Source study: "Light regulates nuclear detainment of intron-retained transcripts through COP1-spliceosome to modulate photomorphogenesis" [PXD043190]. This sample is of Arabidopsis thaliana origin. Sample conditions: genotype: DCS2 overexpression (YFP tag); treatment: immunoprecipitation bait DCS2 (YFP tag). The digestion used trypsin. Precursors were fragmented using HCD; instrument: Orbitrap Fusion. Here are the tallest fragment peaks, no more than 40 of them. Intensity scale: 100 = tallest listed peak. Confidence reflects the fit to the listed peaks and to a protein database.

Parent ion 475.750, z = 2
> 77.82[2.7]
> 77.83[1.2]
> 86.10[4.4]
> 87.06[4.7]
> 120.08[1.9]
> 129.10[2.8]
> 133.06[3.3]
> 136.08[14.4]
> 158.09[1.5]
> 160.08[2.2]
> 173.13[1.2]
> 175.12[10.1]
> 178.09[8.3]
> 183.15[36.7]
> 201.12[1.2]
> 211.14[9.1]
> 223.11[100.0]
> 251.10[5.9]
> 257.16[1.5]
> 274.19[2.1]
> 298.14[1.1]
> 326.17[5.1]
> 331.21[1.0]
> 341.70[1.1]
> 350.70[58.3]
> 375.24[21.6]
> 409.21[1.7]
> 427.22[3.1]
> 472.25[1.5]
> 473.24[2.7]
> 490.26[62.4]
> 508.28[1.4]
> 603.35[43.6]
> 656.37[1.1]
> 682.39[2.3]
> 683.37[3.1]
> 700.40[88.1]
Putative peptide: SYPIDTVR - 0.99
Molecular formula: C42H67N11O14 | Calculated mass: 949.4869 Da | Share of listed intensity explained: 93%
Fragment ions: 86.10 is imm. L/I, 136.08 is imm. Y, 158.09 is y1-NH3, 173.13 is internal-TV-CO, 175.12 is y1, 183.15 is internal-PI-CO, 201.12 is internal-TV, 211.14 is internal-PI, 223.11 is a2, 251.10 is b2, 257.16 is y2-NH3, 274.19 is y2, 326.17 is internal-PID, 341.70 is y6-H2O 2+, 350.70 is y6 2+, 375.24 is y3, 427.22 is internal-PIDT, 472.25 is y4-H2O, 473.24 is y4-NH3, 490.26 is y4, 603.35 is y5, 682.39 is y6-H2O, 683.37 is y6-NH3, 700.40 is y6